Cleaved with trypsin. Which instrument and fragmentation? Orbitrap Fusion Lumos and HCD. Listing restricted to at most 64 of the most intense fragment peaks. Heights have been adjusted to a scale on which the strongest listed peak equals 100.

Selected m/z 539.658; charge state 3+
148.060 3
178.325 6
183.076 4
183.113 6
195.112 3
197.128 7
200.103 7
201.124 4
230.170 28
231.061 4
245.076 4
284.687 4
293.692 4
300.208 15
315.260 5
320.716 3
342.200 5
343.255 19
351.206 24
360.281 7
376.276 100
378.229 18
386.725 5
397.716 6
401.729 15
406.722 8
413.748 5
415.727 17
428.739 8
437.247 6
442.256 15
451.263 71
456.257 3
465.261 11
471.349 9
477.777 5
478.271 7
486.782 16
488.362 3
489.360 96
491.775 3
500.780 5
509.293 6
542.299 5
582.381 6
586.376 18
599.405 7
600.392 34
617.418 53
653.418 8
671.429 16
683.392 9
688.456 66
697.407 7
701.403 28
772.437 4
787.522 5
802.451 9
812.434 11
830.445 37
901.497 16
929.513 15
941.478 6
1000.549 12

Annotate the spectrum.
y1 +K[TMT6plex] at 376.276 | y2 +L at 489.360 | y3 +Q at 617.418 | y4 +A at 688.456 | y5 +V at 787.522 | b2 +LK[TMT6plex] at 471.349 | b3 +D at 586.376 | b3++ at 293.692 | b4 +D at 701.403 | b4++ at 351.206 | b5 +E at 830.445 | b5++ at 415.727 | b6 +V at 929.513 | b6++ at 465.261 | b7 +A at 1000.549 | b7++ at 500.780 | y3-H2O at 599.405 | y3-NH3 at 600.392 | y4-NH3 at 671.429 | b3-H2O++ at 284.687 | b4-H2O at 683.392 | b4-H2O++ at 342.200 | b5-H2O at 812.434 | b5-H2O++ at 406.722 | b6-H2O++ at 456.257 | b7-H2O++ at 491.775 | a5 at 802.451 | int. AQ at 200.103 | int. DD at 231.061 | int. DE at 245.076 | cleaved tag at 230.170

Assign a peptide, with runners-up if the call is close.
LK[TMT6plex]DDEVAQLK[TMT6plex] (prob. 0.99)

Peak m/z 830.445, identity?
Assignment for m/z 830.445: b5, i.e. the first 5 residues (LKDDE), charge 1+.